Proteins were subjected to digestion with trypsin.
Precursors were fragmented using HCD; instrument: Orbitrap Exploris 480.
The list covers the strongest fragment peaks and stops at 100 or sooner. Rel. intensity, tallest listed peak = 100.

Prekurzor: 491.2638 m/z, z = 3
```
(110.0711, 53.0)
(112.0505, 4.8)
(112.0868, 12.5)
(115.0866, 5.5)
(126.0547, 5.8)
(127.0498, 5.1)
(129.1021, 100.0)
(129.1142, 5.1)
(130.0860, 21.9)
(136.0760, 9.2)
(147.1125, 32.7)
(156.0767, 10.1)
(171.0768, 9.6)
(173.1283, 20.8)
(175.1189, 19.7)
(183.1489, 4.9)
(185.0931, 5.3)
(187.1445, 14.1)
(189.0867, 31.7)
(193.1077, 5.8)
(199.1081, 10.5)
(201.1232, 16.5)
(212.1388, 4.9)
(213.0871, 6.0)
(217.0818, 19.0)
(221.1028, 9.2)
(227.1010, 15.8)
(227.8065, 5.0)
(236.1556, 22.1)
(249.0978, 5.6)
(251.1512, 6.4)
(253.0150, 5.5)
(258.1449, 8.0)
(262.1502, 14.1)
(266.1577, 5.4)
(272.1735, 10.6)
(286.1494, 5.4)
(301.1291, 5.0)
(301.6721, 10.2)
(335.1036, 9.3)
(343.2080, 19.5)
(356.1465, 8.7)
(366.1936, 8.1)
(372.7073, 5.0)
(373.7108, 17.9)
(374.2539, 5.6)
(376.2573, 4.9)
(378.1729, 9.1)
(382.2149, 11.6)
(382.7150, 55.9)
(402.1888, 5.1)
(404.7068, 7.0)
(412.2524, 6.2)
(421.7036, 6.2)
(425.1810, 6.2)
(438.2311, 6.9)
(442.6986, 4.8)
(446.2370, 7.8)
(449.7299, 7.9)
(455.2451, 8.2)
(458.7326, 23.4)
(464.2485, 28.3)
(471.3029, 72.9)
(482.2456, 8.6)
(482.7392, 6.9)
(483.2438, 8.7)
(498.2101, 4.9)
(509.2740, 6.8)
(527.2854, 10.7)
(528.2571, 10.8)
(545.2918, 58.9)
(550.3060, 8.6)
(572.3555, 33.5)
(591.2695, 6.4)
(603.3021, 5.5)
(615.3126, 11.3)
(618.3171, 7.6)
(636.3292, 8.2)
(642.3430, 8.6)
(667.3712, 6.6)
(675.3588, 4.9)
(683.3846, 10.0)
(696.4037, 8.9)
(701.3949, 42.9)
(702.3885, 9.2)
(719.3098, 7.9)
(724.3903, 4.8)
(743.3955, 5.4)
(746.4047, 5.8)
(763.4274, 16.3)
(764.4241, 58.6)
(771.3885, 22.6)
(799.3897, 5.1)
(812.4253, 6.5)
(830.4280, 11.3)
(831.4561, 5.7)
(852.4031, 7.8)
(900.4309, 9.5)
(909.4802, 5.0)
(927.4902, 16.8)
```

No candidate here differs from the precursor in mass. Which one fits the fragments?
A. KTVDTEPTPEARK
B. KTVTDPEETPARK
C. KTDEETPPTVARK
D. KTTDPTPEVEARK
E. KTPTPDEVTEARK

B, which is KTVTDPEETPARK. Count of matched b and y ions: 7 for A, 13 for B, 2 for C, 2 for D and 2 for E.

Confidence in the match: 99%
Fragment matches:
ion	m/z
immonium R-NH3	112.0868
y1-H2O	129.1021
immonium R	129.1142
y1-NH3	130.0860
y1	147.1125
b2-H2O	212.1388
y4(2+)	236.1556
int. PEE	356.1465
y3	374.2539
b4-H2O	412.2524
y8-H2O(2+)	455.2451
y8(2+)	464.2485
y4	471.3029
b5-H2O	527.2854
b5	545.2918
y5	572.3555
b6	642.3430
y6-H2O	683.3846
y6	701.3949
a7	743.3955
b7	771.3885
y7-H2O	812.4253
y7	830.4280
b8	900.4309
y8-H2O	909.4802
y8	927.4902